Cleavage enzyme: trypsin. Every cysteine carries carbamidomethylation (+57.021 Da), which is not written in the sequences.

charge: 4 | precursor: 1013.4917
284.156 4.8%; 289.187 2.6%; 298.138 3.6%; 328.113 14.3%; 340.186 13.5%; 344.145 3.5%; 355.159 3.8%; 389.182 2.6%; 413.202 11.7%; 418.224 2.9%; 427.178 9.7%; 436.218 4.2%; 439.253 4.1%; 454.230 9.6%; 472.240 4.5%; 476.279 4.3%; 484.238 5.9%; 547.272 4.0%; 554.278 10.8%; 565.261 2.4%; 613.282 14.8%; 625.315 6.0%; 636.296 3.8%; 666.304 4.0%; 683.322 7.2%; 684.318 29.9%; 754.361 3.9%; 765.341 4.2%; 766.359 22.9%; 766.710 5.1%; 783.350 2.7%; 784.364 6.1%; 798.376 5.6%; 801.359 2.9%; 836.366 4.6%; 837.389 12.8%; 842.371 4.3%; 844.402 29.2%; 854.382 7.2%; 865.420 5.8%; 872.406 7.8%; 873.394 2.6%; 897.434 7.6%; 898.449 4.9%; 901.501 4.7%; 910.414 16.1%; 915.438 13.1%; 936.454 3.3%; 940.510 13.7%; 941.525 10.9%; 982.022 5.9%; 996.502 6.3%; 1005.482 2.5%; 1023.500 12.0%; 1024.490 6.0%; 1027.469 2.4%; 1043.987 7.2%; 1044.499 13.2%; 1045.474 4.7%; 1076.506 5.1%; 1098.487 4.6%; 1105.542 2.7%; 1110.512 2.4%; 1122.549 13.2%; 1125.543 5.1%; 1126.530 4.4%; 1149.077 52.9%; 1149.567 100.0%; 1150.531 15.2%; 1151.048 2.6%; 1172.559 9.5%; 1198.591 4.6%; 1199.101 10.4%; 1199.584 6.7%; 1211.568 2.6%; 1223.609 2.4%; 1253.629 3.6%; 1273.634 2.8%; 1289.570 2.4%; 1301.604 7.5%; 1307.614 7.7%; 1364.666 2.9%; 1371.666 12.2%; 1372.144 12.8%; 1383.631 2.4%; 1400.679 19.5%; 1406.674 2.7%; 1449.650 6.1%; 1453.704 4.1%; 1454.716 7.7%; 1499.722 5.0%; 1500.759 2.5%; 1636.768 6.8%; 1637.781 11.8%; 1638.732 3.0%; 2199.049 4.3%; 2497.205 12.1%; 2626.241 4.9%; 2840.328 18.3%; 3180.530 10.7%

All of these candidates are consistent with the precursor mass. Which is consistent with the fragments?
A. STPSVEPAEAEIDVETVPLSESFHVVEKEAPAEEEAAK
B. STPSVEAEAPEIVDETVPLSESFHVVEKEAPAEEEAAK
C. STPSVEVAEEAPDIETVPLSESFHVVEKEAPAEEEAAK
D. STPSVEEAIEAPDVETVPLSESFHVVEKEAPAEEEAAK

Option B, STPSVEAEAPEIVDETVPLSESFHVVEKEAPAEEEAAK. Matching the b and y ions to the spectrum gives 18 for A, 20 for B, 15 for C and 18 for D.

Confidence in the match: secure
Marked peaks:
289.187 y3
418.224 y4
547.272 y5
844.402 y8
915.438 y9
1044.499 y10
1172.559 y11
1301.604 y12
1400.679 y13
1499.722 y14
1043.987 y19^2
1149.077 y21^2
1198.591 y22^2
2497.205 y23
2626.241 y24
2840.328 y26
472.240 b5
801.359 b8
872.406 b9
1098.487 b11
1211.568 b12
897.434 y9-H2O
1027.469 y10-NH3
1383.631 y13-NH3
355.159 b4-H2O
454.230 b5-H2O
783.350 b8-H2O
854.382 b9-H2O
1637.781 b16-H2O
284.156 internal PSV
298.138 internal EAP
340.186 internal PEI
344.145 internal VDE
413.202 internal PSVE
427.178 internal EAPE
439.253 internal PEIV
484.238 internal PSVEA
554.278 internal PEIVD
613.282 internal PSVEAE
683.322 internal PEIVDE
1199.101 y22^2+i